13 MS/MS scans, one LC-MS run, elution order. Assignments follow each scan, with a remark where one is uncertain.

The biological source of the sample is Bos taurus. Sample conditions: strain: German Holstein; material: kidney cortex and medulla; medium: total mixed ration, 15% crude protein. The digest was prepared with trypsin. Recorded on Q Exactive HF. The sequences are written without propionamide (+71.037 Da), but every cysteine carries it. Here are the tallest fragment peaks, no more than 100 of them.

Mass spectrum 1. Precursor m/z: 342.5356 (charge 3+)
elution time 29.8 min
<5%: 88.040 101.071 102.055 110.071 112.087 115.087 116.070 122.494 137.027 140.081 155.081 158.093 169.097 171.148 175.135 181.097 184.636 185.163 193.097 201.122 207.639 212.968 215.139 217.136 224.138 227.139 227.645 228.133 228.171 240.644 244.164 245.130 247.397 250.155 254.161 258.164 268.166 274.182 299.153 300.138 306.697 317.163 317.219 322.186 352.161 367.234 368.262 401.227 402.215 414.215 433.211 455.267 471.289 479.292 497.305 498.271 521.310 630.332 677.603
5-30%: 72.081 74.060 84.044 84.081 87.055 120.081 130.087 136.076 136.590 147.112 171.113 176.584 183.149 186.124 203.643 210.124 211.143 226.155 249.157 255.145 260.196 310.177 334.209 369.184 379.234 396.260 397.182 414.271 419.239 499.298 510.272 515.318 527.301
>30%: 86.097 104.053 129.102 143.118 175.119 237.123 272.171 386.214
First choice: GKPLMLNPR
Assignment confidence: almost certain
Bond coverage: 6 of 8 | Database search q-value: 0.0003
Peak assignments: 175.119 is y_1 | 272.171 is y_2 | 136.590 is y_2^2+ | 386.214 is y_3 | 499.298 is y_4 | 250.155 is y_4^2+ | 186.124 is b_2 | 396.260 is b_4 | 527.301 is b_5 | 158.093 is y_1-NH3 | 254.161 is y_2-H2O | 255.145 is y_2-NH3 | 369.184 is y_3-NH3 | 169.097 is b_2-NH3 | 379.234 is b_4-NH3 | 510.272 is b_5-NH3 | 455.267 is internal-PLML | 84.081 is immonium K-NH3 | 86.097 is immonium L/I | 87.055 is immonium N | 104.053 is immonium M | 112.087 is immonium R-NH3

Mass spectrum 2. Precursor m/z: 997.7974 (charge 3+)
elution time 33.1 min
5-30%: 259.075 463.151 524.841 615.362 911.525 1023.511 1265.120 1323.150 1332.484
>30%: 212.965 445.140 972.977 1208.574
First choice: EM(ox)GEIPGESTPTESSTESSQPAKPVSGQK
Assignment confidence: about even
Peak assignments: 911.525 is y_9 | 972.977 is y_19^2+ | 1023.511 is y_20^2+ | 1208.574 is y_24^2+ | 1265.120 is y_25^2+ | 463.151 is b_4 | 259.075 is b_2-H2O | 445.140 is b_4-H2O

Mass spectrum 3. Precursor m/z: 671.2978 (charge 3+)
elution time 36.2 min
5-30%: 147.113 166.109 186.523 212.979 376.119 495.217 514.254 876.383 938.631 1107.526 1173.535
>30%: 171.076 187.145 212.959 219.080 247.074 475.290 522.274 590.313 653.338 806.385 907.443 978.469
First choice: DMETAQTQEATSEDSQLK
Assignment confidence: almost certain
Bond coverage: 9 of 17 | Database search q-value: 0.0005
Peak assignments: 147.113 is y_1 | 475.290 is y_4 | 590.313 is y_5 | 806.385 is y_7 | 907.443 is y_8 | 978.469 is y_9 | 1107.526 is y_10 | 247.074 is b_2 | 376.119 is b_3 | 219.080 is a_2

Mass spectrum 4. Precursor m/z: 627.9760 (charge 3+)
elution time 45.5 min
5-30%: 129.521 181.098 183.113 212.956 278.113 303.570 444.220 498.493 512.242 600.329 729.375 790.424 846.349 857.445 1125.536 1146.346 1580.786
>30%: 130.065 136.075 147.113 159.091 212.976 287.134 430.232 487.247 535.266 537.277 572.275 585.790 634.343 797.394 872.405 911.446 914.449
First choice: TRADQWNVNYVETSAK
Assignment confidence: almost certain
Bond coverage: 8 of 15 | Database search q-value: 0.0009
Peak assignments: 147.113 is y_1 | 535.266 is y_5 | 634.343 is y_6 | 797.394 is y_7 | 911.446 is y_8 | 444.220 is b_4 | 572.275 is b_5 | 872.405 is b_7 | 136.075 is immonium Y | 159.091 is immonium W

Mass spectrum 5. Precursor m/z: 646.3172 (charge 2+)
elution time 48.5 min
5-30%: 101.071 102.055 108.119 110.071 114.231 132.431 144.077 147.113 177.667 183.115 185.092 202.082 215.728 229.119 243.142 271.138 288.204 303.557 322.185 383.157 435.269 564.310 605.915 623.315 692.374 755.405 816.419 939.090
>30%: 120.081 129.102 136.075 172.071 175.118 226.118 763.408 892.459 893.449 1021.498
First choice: GNVEEAQEIFR
Assignment confidence: almost certain
Bond coverage: 9 of 10 | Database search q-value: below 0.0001
Peak assignments: 175.118 is y_1 | 322.185 is y_2 | 435.269 is y_3 | 564.310 is y_4 | 692.374 is y_5 | 763.408 is y_6 | 892.459 is y_7 | 1021.498 is y_8 | 172.071 is b_2 | 271.138 is b_3 | 383.157 is b_4-NH3 | 144.077 is a_2 | 243.142 is a_3 | 229.119 is internal-VE | 101.071 is immonium Q | 102.055 is immonium E | 120.081 is immonium F

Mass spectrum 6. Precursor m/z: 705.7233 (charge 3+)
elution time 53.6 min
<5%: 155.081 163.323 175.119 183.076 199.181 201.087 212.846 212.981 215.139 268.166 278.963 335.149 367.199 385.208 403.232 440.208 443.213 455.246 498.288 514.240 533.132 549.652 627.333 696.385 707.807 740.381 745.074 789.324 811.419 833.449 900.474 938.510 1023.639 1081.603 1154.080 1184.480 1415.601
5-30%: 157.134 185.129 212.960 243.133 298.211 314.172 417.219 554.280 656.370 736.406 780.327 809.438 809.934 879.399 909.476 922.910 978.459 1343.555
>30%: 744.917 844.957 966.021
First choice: AILEAEPGPRPSLQPSPSIR
Assignment confidence: highly likely
Bond coverage: 9 of 19 | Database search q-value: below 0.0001
Peak assignments: 175.119 is y_1 | 656.370 is y_6 | 1081.603 is y_10 | 696.385 is y_13^2+ | 744.917 is y_14^2+ | 809.438 is y_15^2+ | 844.957 is y_16^2+ | 909.476 is y_17^2+ | 966.021 is y_18^2+ | 185.129 is b_2 | 298.211 is b_3 | 498.288 is b_5 | 627.333 is b_6 | 736.406 is y_14-NH3^2+ | 900.474 is y_17-H2O^2+ | 157.134 is a_2 | 155.081 is internal-PG | 183.076 is internal-EA-H2O | 201.087 is internal-EA | 215.139 is internal-LE-CO | 243.133 is internal-LE | 314.172 is internal-LEA | 385.208 is internal-SPSI | 443.213 is internal-LEAE | 809.934 is y_15^2+ iso1

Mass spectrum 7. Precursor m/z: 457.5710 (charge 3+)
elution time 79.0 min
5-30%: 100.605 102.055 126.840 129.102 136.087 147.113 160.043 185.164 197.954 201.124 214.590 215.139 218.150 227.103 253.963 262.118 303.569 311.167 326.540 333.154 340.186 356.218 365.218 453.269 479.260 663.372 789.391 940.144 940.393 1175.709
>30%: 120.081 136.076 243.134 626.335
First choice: LEIPEYFNFAK
Assignment confidence: almost certain
Bond coverage: 9 of 10 | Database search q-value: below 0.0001
Peak assignments: 147.113 is y_1 | 218.150 is y_2 | 365.218 is y_3 | 479.260 is y_4 | 626.335 is y_5 | 789.391 is y_6 | 243.134 is b_2 | 356.218 is b_3 | 453.269 is b_4 | 129.102 is y_1-H2O | 201.124 is y_2-NH3 | 215.139 is a_2 | 227.103 is internal-PE | 262.118 is internal-FN | 333.154 is internal-NFA | 340.186 is internal-EIP | 102.055 is immonium E | 120.081 is immonium F | 136.076 is immonium Y

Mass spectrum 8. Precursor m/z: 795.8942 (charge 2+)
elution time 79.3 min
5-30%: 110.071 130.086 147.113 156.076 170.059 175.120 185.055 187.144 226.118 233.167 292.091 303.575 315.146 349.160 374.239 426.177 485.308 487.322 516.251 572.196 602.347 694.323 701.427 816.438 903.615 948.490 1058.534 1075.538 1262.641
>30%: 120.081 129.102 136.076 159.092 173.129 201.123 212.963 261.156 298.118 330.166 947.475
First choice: SLEWQMDVDLLNK
Assignment confidence: almost certain
Bond coverage: 11 of 12 | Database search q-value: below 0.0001
Peak assignments: 147.113 is y_1 | 261.156 is y_2 | 374.239 is y_3 | 487.322 is y_4 | 602.347 is y_5 | 701.427 is y_6 | 816.438 is y_7 | 947.475 is y_8 | 1075.538 is y_9 | 201.123 is b_2 | 330.166 is b_3 | 516.251 is b_4 | 129.102 is y_1-H2O | 130.086 is y_1-NH3 | 1058.534 is y_9-NH3 | 173.129 is a_2 | 315.146 is internal-WQ | 159.092 is immonium W

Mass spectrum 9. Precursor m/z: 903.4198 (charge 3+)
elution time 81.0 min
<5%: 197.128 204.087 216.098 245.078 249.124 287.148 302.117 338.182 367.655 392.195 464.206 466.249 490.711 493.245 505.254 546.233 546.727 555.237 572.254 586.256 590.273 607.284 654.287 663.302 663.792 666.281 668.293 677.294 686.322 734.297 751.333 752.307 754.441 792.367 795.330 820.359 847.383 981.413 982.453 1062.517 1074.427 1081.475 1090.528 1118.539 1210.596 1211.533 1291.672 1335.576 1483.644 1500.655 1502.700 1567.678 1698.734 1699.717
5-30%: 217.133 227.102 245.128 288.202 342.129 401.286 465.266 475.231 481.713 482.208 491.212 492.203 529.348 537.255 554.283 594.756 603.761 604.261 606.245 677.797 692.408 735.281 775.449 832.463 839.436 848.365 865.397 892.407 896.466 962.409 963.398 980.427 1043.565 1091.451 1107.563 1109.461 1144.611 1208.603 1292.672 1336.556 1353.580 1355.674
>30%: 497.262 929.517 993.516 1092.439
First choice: QWGHNELDEPFFTNPGM(ox)YQIIR
Assignment confidence: almost certain
Bond coverage: 15 of 21 | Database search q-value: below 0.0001
Peak assignments: 288.202 is y_2 | 401.286 is y_3 | 529.348 is y_4 | 692.408 is y_5 | 839.436 is y_6 | 896.466 is y_7 | 993.516 is y_8 | 497.262 is y_8^2+ | 1107.563 is y_9 | 554.283 is y_9^2+ | 1208.603 is y_10 | 1355.674 is y_11 | 752.307 is b_6 | 865.397 is b_7 | 980.427 is b_8 | 490.711 is b_8^2+ | 1109.461 is b_9 | 555.237 is b_9^2+ | 603.761 is b_10^2+ | 1353.580 is b_11 | 677.294 is b_11^2+ | 1500.655 is b_12 | 775.449 is y_6-CH4SO | 832.463 is y_7-CH4SO | 929.517 is y_8-CH4SO | 465.266 is y_8-CH4SO^2+ | 1043.565 is y_9-CH4SO | 1090.528 is y_9-NH3 | 1144.611 is y_10-CH4SO | 1291.672 is y_11-CH4SO | 491.212 is b_4-H2O | 492.203 is b_4-NH3 | 606.245 is b_5-NH3 | 734.297 is b_6-H2O | 735.281 is b_6-NH3 | 367.655 is b_6-H2O^2+ | 847.383 is b_7-H2O | 848.365 is b_7-NH3 | 962.409 is b_8-H2O | 963.398 is b_8-NH3 | 481.713 is b_8-H2O^2+ | 482.208 is b_8-NH3^2+ | 1091.451 is b_9-H2O | 1092.439 is b_9-NH3 | 546.233 is b_9-H2O^2+ | 546.727 is b_9-NH3^2+ | 594.756 is b_10-H2O^2+ | 1335.576 is b_11-H2O | 1336.556 is b_11-NH3 | 668.293 is b_11-H2O^2+ | 1483.644 is b_12-NH3 | 1698.734 is b_14-NH3 | 287.148 is a_2 | 216.098 is internal-TN | 217.133 is internal-PF-CO | 227.102 is internal-EP | 245.078 is internal-DE | 245.128 is internal-PF | 249.124 is internal-FT | 302.117 is internal-PGM(ox) | 342.129 is internal-DEP | 392.195 is internal-PFF | 493.245 is internal-PFFT | 607.284 is internal-PFFTN | 604.261 is b_10^2+ iso1 | 677.797 is b_11^2+ iso1 | 1292.672 is y_11-CH4SO iso1

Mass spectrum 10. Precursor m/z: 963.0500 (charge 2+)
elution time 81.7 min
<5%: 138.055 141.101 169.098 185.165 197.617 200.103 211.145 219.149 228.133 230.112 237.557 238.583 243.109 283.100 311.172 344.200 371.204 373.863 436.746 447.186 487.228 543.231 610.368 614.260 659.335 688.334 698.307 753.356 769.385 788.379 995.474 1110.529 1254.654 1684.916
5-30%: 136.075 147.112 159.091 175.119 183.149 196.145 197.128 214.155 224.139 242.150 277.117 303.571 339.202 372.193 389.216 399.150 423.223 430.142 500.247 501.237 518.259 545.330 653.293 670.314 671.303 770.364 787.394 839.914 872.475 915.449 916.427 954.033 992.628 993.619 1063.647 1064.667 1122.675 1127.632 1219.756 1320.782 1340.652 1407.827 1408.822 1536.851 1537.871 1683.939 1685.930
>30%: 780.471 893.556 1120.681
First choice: QLFESTVGAVLPGPLLQR
Assignment confidence: almost certain
Bond coverage: 11 of 17 | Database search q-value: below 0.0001
Peak assignments: 175.119 is y_1 | 780.471 is y_7 | 893.556 is y_8 | 992.628 is y_9 | 1063.647 is y_10 | 1120.681 is y_11 | 1219.756 is y_12 | 610.368 is y_12^2+ | 1320.782 is y_13 | 1407.827 is y_14 | 1536.851 is y_15 | 1683.939 is y_16 | 242.150 is b_2 | 389.216 is b_3 | 518.259 is b_4 | 224.139 is b_2-H2O | 371.204 is b_3-H2O | 372.193 is b_3-NH3 | 500.247 is b_4-H2O | 501.237 is b_4-NH3 | 688.334 is b_6-H2O | 787.394 is b_7-H2O | 788.379 is b_7-NH3 | 915.449 is b_9-H2O | 916.427 is b_9-NH3 | 214.155 is a_2 | 954.033 is p-H2O^2+ | 183.149 is internal-LP-CO | 211.145 is internal-LP | 228.133 is internal-VGA | 277.117 is internal-FE | 1408.822 is y_14 iso1

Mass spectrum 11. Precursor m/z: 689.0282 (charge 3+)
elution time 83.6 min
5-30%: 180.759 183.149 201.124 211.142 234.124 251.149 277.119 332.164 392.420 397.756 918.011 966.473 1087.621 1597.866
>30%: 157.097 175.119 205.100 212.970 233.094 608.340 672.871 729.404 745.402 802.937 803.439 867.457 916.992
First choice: TMVEFLEQGEATLSVVRR
Assignment confidence: highly likely
Bond coverage: 8 of 17 | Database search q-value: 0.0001
Peak assignments: 175.119 is y_1 | 1087.621 is y_10 | 608.340 is y_11^2+ | 672.871 is y_12^2+ | 729.404 is y_13^2+ | 802.937 is y_14^2+ | 867.457 is y_15^2+ | 916.992 is y_16^2+ | 233.094 is b_2 | 332.164 is b_3 | 205.100 is a_2 | 201.124 is internal-LS | 277.119 is internal-EF | 803.439 is y_14^2+ iso1

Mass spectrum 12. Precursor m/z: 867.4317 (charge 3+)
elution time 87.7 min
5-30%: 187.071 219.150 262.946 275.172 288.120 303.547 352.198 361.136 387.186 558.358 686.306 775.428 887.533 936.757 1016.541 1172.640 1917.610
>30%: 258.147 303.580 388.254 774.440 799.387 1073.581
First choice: ASDSPIDLFYGDFVGEISEAVIQK
Assignment confidence: highly likely
Bond coverage: 10 of 23 | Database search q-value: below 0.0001
Peak assignments: 275.172 is y_2 | 388.254 is y_3 | 558.358 is y_5 | 774.440 is y_7 | 887.533 is y_8 | 1073.581 is y_10 | 1172.640 is y_11 | 361.136 is b_4 | 686.306 is b_7 | 799.387 is b_8 | 258.147 is y_2-NH3 | 187.071 is internal-GE | 288.120 is internal-SEA | 387.186 is internal-GEIS

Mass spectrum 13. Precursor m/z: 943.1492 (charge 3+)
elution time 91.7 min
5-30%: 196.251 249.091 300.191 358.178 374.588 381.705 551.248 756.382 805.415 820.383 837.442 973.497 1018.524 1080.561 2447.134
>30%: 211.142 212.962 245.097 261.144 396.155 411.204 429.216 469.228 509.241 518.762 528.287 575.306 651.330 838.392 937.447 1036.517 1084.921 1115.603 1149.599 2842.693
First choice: M(ox)TFLPTMVVLSTMMLPLTPM(ox)LSVLE
Assignment confidence: highly likely
Bond coverage: 9 of 24 | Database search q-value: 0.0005
Peak assignments: 261.144 is y_2 | 1115.603 is y_10 | 249.091 is b_2 | 396.155 is b_3 | 509.241 is b_4 | 838.392 is b_7 | 937.447 is b_8 | 1036.517 is b_9 | 1149.599 is b_10 | 820.383 is b_7-H2O | 1018.524 is b_9-H2O | 300.191 is internal-VLS | 358.178 is internal-PM(ox)L | 429.216 is internal-PTMV | 528.287 is internal-PTMVV